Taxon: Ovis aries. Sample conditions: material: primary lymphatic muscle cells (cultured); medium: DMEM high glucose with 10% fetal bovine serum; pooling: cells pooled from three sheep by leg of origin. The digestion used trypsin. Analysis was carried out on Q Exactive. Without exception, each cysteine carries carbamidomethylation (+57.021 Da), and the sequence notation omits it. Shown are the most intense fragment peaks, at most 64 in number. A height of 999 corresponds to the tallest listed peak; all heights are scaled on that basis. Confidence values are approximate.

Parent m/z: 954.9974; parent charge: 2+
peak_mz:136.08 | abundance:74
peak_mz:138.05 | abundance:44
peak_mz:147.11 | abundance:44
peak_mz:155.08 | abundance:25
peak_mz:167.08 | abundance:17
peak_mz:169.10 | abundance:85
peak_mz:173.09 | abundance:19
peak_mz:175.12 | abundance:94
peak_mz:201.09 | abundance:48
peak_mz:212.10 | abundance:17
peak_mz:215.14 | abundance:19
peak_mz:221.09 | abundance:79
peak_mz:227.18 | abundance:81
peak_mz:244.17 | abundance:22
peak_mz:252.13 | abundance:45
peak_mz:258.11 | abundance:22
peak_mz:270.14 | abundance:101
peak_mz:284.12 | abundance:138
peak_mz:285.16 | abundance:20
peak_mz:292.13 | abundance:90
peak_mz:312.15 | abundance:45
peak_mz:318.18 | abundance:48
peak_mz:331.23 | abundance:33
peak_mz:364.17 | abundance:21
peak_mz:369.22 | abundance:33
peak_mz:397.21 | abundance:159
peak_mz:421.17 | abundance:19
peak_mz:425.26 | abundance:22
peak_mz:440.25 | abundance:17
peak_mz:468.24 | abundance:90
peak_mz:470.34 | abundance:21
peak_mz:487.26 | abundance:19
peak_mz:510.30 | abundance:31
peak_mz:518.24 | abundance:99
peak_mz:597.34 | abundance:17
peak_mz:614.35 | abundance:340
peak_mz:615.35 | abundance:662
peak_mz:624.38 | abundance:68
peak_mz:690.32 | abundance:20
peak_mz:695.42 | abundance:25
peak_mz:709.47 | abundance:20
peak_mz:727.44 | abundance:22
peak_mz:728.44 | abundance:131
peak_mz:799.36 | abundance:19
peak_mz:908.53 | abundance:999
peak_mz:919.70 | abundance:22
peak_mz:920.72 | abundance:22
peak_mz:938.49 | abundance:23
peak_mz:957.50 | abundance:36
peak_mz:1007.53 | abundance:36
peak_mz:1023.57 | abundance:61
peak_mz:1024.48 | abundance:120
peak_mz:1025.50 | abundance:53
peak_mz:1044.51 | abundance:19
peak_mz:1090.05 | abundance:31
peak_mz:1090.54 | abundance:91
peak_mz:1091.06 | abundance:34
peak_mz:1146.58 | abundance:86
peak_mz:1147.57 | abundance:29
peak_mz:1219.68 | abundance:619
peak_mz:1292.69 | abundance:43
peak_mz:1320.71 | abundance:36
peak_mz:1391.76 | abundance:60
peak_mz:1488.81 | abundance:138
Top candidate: YGAEPATPVDPTTAIHLR, probability 0.99
Modifications: none
Elemental formula: C85H133N23O27
Monoisotopic mass: 1907.9741 Da
Precursor mass error: +3.2 ppm
Intensity explained: 49%
Backbone bonds with an ion: 10 of 17
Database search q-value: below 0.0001
Order not fixed by the main ion series: Y1-G2, P8-V9, P11-I15, H16-L17
Marked peaks: 136.08 -> imm Y, 155.08 -> int. AT-H2O, 169.10 -> int. PA, 173.09 -> int. AT, 175.12 -> y1, 201.09 -> int. AE, 221.09 -> b2, 252.13 -> int. PAT-H2O, 258.11 -> int. GAE, 270.14 -> int. PAT, 292.13 -> b3, 312.15 -> int. PVD, 369.22 -> int. ATPV, 421.17 -> b4, 425.26 -> y3, 690.32 -> b7, 908.53 -> y8, 1023.57 -> y9, 1219.68 -> y11, 1320.71 -> y12, 1391.76 -> y13, 1488.81 -> y14